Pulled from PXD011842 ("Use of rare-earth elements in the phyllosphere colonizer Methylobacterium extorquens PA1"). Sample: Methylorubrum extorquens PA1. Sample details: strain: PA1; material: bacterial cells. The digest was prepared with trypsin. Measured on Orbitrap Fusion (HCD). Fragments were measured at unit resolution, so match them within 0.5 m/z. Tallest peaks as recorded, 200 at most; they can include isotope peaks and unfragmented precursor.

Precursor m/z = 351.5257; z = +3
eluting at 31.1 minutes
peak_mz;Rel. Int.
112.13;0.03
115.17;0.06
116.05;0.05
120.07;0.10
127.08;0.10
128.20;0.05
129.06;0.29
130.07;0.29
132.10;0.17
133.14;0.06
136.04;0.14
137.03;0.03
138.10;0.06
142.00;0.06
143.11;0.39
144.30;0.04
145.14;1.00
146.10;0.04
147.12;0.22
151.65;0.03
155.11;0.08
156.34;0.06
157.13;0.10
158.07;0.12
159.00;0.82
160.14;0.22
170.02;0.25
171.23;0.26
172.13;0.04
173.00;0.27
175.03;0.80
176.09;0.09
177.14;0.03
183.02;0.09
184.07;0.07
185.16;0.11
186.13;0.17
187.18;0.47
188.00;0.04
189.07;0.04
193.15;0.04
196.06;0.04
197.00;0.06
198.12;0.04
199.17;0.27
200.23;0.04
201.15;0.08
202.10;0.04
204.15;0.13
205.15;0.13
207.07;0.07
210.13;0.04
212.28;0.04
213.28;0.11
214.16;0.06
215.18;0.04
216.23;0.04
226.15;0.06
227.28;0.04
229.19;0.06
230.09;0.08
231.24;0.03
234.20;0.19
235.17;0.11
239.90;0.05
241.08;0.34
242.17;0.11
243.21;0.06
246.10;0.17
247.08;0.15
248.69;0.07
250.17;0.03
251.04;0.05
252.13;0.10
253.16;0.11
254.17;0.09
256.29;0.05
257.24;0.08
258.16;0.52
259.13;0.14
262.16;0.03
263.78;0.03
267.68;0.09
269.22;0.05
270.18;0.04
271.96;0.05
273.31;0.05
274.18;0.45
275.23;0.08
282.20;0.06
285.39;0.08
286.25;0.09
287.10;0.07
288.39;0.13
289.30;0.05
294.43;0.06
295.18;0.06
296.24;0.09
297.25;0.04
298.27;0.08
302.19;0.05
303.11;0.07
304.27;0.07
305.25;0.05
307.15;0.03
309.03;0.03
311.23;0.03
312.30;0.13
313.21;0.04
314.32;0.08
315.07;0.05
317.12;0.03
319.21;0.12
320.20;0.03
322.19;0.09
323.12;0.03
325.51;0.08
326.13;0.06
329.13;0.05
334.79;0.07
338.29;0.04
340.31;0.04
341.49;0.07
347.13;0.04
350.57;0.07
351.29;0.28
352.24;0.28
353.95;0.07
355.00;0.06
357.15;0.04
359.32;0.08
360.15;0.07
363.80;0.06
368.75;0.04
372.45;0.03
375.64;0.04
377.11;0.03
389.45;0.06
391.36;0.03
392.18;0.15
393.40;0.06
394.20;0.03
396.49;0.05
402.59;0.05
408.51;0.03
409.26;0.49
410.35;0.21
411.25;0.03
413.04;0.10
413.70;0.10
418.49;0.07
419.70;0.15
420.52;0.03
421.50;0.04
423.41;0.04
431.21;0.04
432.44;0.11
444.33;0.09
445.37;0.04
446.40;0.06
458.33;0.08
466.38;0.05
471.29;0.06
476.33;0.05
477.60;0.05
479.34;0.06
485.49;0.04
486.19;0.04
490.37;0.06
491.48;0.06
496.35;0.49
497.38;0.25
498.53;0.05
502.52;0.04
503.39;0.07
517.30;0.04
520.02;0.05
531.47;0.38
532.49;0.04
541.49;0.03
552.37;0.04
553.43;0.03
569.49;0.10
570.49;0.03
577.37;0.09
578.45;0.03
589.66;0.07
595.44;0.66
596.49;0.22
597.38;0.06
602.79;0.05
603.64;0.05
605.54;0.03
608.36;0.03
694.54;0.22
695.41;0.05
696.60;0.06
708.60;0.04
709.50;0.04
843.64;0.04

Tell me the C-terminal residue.
Arginine [R].

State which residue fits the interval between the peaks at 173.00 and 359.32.
Between the peaks lies a gap of 186.32, matching tryptophan (W), for which the residue mass is 186.08.

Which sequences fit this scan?
TAWVVSPHR
Match confidence: 99%

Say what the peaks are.
175.03 is y1 | 312.30 is y2 | 409.26 is y3 | 496.35 is y4 | 595.44 is y5 | 694.54 is y6 | 173.00 is b2 | 359.32 is b3 | 458.33 is b4 | 145.14 is a2 | 159.00 is imm W | 596.49 is y5 M+1 | 695.41 is y6 M+1

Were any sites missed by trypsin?
Zero.

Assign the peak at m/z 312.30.
That peak, m/z 312.30, is y2: the last 2 residues (HR), charge 1+.

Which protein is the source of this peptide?
dTDP-4-dehydrorhamnose reductase (rfbD, A0AAX3WPJ2), residues 148 to 156.

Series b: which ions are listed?
b2, b3 and b4.